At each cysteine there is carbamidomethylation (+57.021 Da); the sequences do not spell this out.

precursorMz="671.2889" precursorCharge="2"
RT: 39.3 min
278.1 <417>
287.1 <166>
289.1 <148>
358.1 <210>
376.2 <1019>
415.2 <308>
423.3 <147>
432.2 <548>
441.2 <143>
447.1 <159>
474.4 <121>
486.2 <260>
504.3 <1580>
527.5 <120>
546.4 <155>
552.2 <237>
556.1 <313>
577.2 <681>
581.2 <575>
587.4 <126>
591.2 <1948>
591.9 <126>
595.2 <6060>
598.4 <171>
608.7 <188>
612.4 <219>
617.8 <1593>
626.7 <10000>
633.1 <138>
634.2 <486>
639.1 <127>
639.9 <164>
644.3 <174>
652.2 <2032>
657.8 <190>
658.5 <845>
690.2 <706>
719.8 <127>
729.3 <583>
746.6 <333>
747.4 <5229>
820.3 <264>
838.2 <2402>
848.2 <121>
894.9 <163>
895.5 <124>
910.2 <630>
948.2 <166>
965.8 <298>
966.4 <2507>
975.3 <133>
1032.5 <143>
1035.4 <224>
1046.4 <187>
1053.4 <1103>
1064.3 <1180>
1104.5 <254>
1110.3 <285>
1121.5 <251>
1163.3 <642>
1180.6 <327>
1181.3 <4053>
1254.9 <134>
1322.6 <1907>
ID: GYGPGYGGEGASGAAA (confidence 99%)
PTMs: none; Elemental formula: C57H80N16O22; Calculated monoisotopic mass: 1340.5633 Da; Precursor mass error: -0.0 ppm; Intensity explained: 59%; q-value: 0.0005; Protein match: Major ampullate spidroin 3C variant 1 (MaSp3C1, A0A8X6USJ2); Organism: Nephila pilipes; Measured neutral mass: 1340.563 Da; Peptide ends: one end was not made by the enzyme; Stretches of unproven order: G1-Y2, P4-G5, G8-E9, G10-A11
Fragment annotation: b3 = 278.1, y5 = 376.2, b5 = 432.2, y7-H2O = 486.2, y7 = 504.3, b6-H2O = 577.2, b6 = 595.2, b7-H2O = 634.2, b7 = 652.2, y9 = 690.2, y10-H2O = 729.3, y10 = 747.4, b9-H2O = 820.3, b9 = 838.2, y11 = 910.2, b11 = 966.4, b12-H2O = 1035.4, b12 = 1053.4, y13 = 1064.3, b13 = 1110.3, y14 = 1121.5, b14-H2O = 1163.3, b14 = 1181.3

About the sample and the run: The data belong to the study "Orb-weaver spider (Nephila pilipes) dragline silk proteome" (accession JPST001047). Species: Nephila pilipes. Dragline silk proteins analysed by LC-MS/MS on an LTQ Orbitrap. The sample: material: dragline silk. Protease: trypsin. Instrument for these spectra: LTQ Orbitrap. Low-resolution MS/MS; allow 0.5 m/z on fragment masses.